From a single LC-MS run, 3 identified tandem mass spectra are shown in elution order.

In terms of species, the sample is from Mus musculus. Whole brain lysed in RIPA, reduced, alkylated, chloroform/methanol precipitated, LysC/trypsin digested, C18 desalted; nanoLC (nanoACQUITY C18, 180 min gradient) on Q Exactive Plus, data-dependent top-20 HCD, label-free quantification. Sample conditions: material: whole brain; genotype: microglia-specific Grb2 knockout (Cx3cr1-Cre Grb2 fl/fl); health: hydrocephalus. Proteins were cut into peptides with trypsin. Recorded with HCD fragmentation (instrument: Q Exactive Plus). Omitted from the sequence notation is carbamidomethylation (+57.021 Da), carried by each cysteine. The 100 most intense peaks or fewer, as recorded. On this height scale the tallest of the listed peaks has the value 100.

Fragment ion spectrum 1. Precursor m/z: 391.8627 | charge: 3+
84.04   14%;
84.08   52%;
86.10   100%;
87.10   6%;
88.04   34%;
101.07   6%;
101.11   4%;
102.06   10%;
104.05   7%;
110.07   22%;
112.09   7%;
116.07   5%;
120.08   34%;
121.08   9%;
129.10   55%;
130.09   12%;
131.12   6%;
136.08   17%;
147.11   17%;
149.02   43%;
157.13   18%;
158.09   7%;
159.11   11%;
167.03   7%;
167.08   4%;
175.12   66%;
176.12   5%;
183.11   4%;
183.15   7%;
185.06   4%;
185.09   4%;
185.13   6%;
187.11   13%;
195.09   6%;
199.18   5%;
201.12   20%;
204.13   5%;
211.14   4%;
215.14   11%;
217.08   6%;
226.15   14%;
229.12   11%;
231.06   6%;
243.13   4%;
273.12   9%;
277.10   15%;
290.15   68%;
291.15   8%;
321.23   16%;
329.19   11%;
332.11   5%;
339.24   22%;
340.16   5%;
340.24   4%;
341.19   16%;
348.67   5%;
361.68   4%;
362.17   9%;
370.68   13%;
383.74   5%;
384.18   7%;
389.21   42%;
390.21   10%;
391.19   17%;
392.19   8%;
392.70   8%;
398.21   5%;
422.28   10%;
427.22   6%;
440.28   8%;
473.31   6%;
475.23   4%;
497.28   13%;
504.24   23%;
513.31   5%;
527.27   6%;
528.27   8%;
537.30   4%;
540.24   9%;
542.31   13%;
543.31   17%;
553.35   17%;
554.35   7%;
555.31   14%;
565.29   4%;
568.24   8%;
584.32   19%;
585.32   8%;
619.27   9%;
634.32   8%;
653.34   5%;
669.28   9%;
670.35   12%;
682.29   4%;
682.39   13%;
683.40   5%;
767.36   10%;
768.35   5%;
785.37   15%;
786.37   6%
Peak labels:
- 175.12: y1
- 290.15: y2
- 389.21: y3
- 504.24: y4
- 619.27: y5
- 226.15: b2
- 339.24: b3
- 440.28: b4
- 555.31: b5
- 785.37: b7
- 158.09: y1-NH3
- 273.12: y2-NH3
- 321.23: b3-H2O
- 422.28: b4-H2O
- 537.30: b5-H2O
- 767.36: b7-H2O
- 384.18: b7-H2O++
- 101.11: a1
- 332.11: TDD internal
- 427.22: PITD internal
- 84.08: imm. K-NH3
- 86.10: imm. L/I
- 88.04: imm. D
- 112.09: imm. R-NH3
- 87.10: imm. L/I 13C
- 176.12: y1 13C
- 291.15: y2 13C
- 340.24: b3 13C
- 390.21: y3 13C
- 786.37: b7 13C
Top candidate: KPITDDDVDR - firm, 99%
Chemical formula: C48H80N14O20
Intensity explained: 44%
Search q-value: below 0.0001
Stretches of unproven order: K1-P2

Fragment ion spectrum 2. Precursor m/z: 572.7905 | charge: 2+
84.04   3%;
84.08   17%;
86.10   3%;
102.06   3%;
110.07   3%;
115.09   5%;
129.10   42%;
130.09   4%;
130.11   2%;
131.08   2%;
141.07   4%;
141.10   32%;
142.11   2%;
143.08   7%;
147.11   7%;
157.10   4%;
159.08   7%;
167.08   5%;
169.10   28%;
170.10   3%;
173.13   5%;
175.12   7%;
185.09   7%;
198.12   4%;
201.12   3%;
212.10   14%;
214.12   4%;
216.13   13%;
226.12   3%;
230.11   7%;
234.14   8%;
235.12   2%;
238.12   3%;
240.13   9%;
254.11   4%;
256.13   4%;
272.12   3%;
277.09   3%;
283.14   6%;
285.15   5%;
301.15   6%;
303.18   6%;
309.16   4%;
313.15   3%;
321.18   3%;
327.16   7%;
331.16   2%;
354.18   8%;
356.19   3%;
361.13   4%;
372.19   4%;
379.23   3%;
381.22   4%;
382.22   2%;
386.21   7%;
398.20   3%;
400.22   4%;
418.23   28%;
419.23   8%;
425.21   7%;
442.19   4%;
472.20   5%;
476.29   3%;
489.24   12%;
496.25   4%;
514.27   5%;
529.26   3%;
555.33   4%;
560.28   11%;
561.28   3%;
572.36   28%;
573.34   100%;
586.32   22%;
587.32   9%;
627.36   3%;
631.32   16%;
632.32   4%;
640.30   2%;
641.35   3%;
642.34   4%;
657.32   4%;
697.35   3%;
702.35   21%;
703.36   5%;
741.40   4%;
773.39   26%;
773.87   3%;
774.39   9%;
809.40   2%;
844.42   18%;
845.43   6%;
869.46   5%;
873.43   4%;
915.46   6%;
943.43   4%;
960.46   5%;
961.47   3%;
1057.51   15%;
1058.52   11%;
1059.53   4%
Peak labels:
- 175.12: y1
- 303.18: y3
- 489.24: y5
- 560.28: y6
- 631.32: y7
- 702.35: y8
- 773.39: y9
- 844.42: y10
- 915.46: y11
- 159.08: b2
- 230.11: b3
- 301.15: b4
- 372.19: b5
- 141.07: b2-H2O
- 212.10: b3-H2O
- 283.14: b4-H2O
- 354.18: b5-H2O
- 425.21: b6-H2O
- 496.25: b7-H2O
- 131.08: a2
- 214.12: AAA internal
- 285.15: AAAA internal
- 84.04: imm. E-H2O
- 102.06: imm. E
- 561.28: y6 13C
- 632.32: y7 13C
- 703.36: y8 13C
- 774.39: y9 13C
- 845.43: y10 13C
Top candidate: GTAAAAAAAGEGAR - firm, 99%
Chemical formula: C45H77N17O18
Intensity explained: 29%
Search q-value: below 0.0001
Stretches of unproven order: G1-T2, G10-E11, G12-A13

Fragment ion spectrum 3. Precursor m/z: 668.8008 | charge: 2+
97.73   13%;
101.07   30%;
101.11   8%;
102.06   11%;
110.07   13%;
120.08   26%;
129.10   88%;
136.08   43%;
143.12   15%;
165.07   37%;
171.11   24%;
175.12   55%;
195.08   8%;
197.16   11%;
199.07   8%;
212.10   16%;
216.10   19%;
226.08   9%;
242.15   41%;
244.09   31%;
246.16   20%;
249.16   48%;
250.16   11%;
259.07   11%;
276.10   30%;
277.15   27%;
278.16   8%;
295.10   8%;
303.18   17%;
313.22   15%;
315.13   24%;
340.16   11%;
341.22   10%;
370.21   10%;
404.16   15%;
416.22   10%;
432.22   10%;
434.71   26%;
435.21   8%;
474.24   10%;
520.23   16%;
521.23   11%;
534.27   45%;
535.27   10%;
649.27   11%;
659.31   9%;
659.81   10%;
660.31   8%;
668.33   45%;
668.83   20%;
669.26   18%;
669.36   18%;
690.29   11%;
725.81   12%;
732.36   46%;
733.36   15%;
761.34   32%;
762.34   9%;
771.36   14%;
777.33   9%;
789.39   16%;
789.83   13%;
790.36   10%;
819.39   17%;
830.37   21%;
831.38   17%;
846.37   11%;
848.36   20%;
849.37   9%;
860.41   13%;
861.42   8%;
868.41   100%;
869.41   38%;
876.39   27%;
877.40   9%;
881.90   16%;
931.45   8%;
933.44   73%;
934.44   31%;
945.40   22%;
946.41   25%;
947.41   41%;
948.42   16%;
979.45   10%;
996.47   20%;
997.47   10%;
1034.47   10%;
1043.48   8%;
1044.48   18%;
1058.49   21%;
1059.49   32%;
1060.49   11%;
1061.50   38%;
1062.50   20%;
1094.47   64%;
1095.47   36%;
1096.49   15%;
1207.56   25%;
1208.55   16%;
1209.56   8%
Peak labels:
- 175.12: y1
- 432.22: y3
- 1061.50: y9
- 276.10: b2
- 777.33: b6
- 848.36: b7
- 945.40: y8-NH3
- 1043.48: y9-H2O
- 1044.48: y9-NH3
- 212.10: b2-CH4SO
- 259.07: b2-NH3
- 101.07: imm. Q
- 102.06: imm. E
- 849.37: b7 13C
- 946.41: y8-NH3 13C
- 1062.50: y9 13C
Top candidate: M[Oxidation]QVWDTAGQER - good, 90%
Chemical formula: C55H85N17O20S
Intensity explained: 16%
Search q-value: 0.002
Stretches of unproven order: M1-Q2, V3-T6, Q9-E10
Likely also present: VAAVQPPEEGPSR/2 at m/z 668.85, with b2 171.11, b3 242.15, b4 341.22, y4 416.22, y7 771.36, y8 868.41, y9 996.47